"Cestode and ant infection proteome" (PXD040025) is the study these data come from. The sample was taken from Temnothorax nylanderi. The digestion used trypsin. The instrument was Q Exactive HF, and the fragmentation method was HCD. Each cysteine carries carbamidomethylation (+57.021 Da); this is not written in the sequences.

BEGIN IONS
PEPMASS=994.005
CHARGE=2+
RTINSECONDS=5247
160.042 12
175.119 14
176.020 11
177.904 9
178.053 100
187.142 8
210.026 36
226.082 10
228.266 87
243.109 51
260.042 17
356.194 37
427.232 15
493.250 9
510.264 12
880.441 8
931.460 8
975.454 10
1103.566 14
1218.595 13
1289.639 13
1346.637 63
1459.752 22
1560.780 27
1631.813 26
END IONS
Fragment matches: y1 = 175.12 | y9 = 1103.57 | y10 = 1218.60 | y11 = 1289.64 | y12 = 1346.64 | y13 = 1459.75 | y14 = 1560.78 | y15 = 1631.81 | b2 = 243.11 | b3 = 356.19 | b4 = 427.23 | b2-17 = 226.08 | b5-18 = 510.26
Possible sequences:
#1 NQLATLGADQ[Deamidated]VLTEEEVR: probable, 90%
Modified residues: deamidation on Q10
Calculated mass: 1985.9906 Da
Matched intensity: 50%
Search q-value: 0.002